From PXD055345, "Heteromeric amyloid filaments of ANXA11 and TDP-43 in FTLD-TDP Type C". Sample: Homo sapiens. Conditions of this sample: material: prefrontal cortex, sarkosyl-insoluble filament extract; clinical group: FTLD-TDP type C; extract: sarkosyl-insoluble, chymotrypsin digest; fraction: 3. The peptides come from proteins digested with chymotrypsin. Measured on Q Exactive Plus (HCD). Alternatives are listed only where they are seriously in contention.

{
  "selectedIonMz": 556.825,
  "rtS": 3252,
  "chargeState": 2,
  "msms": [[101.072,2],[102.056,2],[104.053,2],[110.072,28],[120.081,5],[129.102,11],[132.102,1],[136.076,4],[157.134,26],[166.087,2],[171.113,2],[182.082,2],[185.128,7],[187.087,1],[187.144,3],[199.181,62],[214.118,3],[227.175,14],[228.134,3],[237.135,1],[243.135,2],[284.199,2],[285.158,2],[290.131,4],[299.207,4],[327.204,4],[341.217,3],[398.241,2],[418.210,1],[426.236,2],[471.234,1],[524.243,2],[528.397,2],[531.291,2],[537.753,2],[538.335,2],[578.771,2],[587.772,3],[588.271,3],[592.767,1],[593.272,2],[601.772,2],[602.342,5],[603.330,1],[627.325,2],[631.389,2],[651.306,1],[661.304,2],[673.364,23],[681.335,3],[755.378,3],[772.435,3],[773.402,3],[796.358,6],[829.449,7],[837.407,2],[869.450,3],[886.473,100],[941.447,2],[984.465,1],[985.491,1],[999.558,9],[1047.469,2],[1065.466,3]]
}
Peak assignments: 132.102 (y1 +L), 531.291 (y4 +RDQ), 673.364 (y6 +AA), 772.435 (y7 +V), 829.449 (y8 +G), 886.473 (y9 +G), 999.558 (y10 +I), 227.175 (b2 +II), 284.199 (b3 +G), 341.217 (b4 +G), 243.135 (y2-NH3), 869.450 (y9-NH3), 199.181 (a2), 171.113 (internal IG), 214.118 (internal GGV), 228.134 (internal IGG), 285.158 (internal GGVA), 327.204 (internal IGGV), 471.234 (internal ARDQ), 101.072 (imm. Q)
Peptide call: IIGGVAARDQL - 99%
Mods: none | Theoretical neutral mass: 1111.6350 Da | Matched intensity: 59% | Cleavages seen: 7 of 10 | Neutral mass: 1111.635 Da